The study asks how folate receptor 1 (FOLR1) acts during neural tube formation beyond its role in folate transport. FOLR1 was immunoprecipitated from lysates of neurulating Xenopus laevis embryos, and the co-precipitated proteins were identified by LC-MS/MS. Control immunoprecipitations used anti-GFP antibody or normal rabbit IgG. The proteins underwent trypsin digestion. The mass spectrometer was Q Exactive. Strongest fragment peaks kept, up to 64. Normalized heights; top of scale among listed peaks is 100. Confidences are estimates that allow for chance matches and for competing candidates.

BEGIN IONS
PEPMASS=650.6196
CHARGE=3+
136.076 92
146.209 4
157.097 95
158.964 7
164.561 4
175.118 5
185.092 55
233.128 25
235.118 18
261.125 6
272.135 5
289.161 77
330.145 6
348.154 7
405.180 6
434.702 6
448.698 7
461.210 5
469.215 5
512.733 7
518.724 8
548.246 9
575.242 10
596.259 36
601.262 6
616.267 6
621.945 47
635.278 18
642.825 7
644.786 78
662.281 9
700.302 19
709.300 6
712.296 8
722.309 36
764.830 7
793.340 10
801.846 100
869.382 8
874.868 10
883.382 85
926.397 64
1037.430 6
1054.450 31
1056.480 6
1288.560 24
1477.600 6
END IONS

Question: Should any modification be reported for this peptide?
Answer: No reportable modification.

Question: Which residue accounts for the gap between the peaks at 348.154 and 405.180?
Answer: With a residue mass of 57.021, glycine (G) matches the gap of 57.026.

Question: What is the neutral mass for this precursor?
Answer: It is 1948.837 Da, since (m/z − 1.00728) × 3 gives that value.

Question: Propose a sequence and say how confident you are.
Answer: SPYGQEPHQGFSSSGDNR
Reliability: 0.99

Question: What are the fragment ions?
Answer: 136.076 [imm(Y)], 157.097 [a2], 175.118 [y1], 185.092 [b2], 233.128 [internal PY-CO], 235.118 [internal PH], 261.125 [internal PY], 272.135 [y2-NH3], 289.161 [y2], 330.145 [b3-H2O], 348.154 [b3], 405.180 [b4], 448.698 [b8 2+], 461.210 [y4], 512.733 [b9 2+], 518.724 [y10-H2O 2+], 548.246 [y5], 575.242 [internal PYGQE], 596.259 [y11 2+], 635.278 [y6], 644.786 [y12 2+], 662.281 [b6], 700.302 [y13-H2O 2+], 709.300 [y13 2+], 722.309 [y7], 764.830 [b15-H2O 2+], 793.340 [y15-NH3 2+], 801.846 [y15 2+], 869.382 [y8], 874.868 [y16-NH3 2+], 883.382 [y16 2+], 926.397 [y9], 1037.430 [y10-NH3], 1054.450 [y10], 1288.560 [y12]

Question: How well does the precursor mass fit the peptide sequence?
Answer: Calc. m/z 650.6173, error +3.6 ppm.

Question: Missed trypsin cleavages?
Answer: No missed sites.

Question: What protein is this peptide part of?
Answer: Uncharacterized protein LOC734969 isoform X1 (ewsr1.L, A0A8J0U224), residues 299 to 316; number of other genes with the same peptide: 1.

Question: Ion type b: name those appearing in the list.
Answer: b2, b3, b4, b6, b8 and b9.